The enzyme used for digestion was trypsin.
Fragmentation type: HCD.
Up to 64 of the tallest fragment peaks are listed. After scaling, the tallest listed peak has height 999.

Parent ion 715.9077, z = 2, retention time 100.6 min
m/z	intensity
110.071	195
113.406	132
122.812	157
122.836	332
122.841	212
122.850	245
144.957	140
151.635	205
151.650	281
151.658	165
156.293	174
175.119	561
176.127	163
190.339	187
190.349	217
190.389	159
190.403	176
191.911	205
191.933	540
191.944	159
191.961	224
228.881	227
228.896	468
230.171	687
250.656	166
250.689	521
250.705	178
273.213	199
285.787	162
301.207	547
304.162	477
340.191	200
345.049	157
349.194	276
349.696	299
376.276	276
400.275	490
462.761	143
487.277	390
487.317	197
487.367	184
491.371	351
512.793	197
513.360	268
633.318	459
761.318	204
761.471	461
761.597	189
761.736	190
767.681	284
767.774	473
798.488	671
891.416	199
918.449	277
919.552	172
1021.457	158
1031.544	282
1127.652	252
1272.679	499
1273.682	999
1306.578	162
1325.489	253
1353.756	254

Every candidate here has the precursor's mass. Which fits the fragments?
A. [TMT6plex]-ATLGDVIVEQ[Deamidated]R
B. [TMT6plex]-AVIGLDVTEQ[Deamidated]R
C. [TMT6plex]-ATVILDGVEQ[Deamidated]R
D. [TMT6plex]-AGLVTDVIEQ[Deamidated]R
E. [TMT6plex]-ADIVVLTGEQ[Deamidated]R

Option B. Matches among the b and y ions: 4 for A, 10 for B, 4 for C, 4 for D and 4 for E.

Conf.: very high
Ion assignments: [(175.119, "y1"), (230.171, "whole tag"), (273.213, "a1"), (301.207, "b1"), (304.162, "y2"), (400.275, "b2"), (513.360, "b3"), (633.318, "y5"), (798.488, "b6"), (918.449, "y8"), (1031.544, "y9"), (1127.652, "b9")]